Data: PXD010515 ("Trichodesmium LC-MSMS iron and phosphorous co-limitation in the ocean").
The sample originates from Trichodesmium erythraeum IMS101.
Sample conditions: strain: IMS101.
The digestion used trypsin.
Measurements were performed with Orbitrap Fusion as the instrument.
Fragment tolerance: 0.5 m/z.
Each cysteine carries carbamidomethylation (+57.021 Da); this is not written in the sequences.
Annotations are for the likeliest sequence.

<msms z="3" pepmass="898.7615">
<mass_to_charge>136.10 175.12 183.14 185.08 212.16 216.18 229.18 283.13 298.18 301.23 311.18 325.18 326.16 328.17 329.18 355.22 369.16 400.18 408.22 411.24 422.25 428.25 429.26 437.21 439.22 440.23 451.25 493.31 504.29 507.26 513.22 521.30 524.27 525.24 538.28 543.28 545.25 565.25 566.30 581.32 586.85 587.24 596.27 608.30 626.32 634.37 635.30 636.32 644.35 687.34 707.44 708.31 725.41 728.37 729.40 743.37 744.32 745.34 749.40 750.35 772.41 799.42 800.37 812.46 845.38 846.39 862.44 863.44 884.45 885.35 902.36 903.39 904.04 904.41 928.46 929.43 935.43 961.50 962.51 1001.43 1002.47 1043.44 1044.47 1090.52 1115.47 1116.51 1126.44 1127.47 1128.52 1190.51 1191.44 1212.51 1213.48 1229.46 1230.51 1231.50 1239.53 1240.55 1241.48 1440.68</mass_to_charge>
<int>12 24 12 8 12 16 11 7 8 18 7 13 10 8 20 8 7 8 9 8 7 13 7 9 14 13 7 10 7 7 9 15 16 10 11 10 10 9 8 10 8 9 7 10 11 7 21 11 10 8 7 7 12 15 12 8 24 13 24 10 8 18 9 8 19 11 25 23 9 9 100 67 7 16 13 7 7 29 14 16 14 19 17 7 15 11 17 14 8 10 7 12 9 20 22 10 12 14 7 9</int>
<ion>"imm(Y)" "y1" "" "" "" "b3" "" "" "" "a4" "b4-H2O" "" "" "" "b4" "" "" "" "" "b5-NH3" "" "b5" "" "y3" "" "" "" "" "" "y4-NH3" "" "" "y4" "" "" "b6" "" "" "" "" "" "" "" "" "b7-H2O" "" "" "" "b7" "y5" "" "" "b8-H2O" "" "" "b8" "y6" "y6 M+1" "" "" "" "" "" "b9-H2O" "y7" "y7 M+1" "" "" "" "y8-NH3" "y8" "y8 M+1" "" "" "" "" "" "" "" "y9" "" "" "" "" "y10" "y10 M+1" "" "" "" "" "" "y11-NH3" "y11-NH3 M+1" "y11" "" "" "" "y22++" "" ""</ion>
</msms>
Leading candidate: TGGLVDTVSFYDPINNVGTGYSFDR (confidence 0.99)
Modified residues: none | Monoisotopic mass: 2693.2609 Da | Precursor error: +0.6 ppm | Cleavages seen: 16 of 24 | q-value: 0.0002 | Species: Trichodesmium erythraeum | Stretches of unproven order: T1-G3, S9-I14, F23-D24